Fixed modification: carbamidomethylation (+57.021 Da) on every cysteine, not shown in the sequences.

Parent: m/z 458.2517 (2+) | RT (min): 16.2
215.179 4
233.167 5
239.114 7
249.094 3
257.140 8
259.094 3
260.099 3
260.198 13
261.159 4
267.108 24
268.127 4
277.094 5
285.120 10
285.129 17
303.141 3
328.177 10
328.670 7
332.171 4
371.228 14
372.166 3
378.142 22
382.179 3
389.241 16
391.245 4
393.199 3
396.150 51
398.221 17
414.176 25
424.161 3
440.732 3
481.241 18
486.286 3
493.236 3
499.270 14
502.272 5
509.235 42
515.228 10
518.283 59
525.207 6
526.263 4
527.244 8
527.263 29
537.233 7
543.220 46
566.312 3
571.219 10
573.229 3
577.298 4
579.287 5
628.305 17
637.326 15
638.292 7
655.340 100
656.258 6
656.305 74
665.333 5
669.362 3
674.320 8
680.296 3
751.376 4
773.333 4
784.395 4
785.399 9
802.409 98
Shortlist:
#1 IFHEELK	high
Mods: none
Formula: C43H66N10O12
Calculated mass: 914.4862 Da
Precursor mass error: +2.9 ppm
Intensity explained: 76%
Observed mass: 914.489 Da
Order not fixed by the main ion series: L6-K7
Explained peaks: 233.17 is a2 | 239.11 is internal HE-CO | 259.09 is internal EE | 260.20 is y2 | 261.16 is b2 | 267.11 is internal HE | 328.18 is y5++ | 371.23 is y3-H2O | 378.14 is internal HEE-H2O | 389.24 is y3 | 393.20 is y6-NH3++ | 396.15 is internal HEE | 398.22 is b3 | 414.18 is internal FHE | 499.27 is a4 | 509.24 is internal HEEL | 518.28 is y4 | 527.26 is b4 | 543.22 is internal FHEE | 637.33 is y5-H2O | 638.29 is b5-H2O | 655.34 is y5 | 656.31 is b5 | 751.38 is b6-H2O | 784.40 is y6-H2O | 802.41 is y6

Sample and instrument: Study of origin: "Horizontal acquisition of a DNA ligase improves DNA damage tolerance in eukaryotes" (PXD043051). The biological material was derived from Adineta vaga. Sample details: material: whole animal soluble protein extract. Protease for the digest: trypsin. Acquisition instrument: timsTOF Pro.